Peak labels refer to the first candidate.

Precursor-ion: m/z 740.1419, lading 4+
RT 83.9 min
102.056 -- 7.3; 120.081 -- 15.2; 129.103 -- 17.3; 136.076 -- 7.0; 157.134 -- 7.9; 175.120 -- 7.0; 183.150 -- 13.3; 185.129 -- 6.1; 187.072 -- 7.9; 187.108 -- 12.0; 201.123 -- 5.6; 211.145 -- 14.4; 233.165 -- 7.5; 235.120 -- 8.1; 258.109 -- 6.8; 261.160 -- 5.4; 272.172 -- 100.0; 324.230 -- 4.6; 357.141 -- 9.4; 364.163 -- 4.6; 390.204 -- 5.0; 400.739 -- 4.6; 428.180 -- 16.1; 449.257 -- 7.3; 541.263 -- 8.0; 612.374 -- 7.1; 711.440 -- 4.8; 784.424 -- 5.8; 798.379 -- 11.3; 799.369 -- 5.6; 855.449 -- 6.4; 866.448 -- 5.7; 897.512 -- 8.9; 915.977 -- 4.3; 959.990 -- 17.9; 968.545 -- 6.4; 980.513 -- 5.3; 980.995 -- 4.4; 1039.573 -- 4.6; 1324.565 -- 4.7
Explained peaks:
* 102.056 = immonium E
* 120.081 = immonium F
* 157.134 = a2
* 175.120 = y1
* 183.150 = internal PI-CO
* 185.129 = b2
* 187.072 = internal EG
* 211.145 = internal PI
* 235.120 = internal PH
* 258.109 = internal GEA
* 272.172 = y2
* 324.230 = internal PIL
* 364.163 = internal PHE
* 449.257 = b9++
* 612.374 = b6
* 711.440 = b7
* 798.379 = y13++
* 897.512 = b9
* 959.990 = y16++
* 968.545 = b10
* 1039.573 = b11
Putative peptide: ALKEGIVGEAAPILPHEILEDNNFDPR
Match confidence: probable, 90%
Monoisotopic mass: 2956.5294 Da
Mass error: +3.1 ppm
Matched intensity: 66%
Backbone bonds with an ion: 9 of 26
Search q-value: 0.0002
Residues whose order the peaks leave open: A1-L2, K3-I6, G8-E9, P12-L14, P15-D25

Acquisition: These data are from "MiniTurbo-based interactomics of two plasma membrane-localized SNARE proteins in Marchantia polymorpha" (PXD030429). Source species: Marchantia polymorpha. Cleavage enzyme: trypsin. Spectra were recorded on Q Exactive using HCD fragmentation.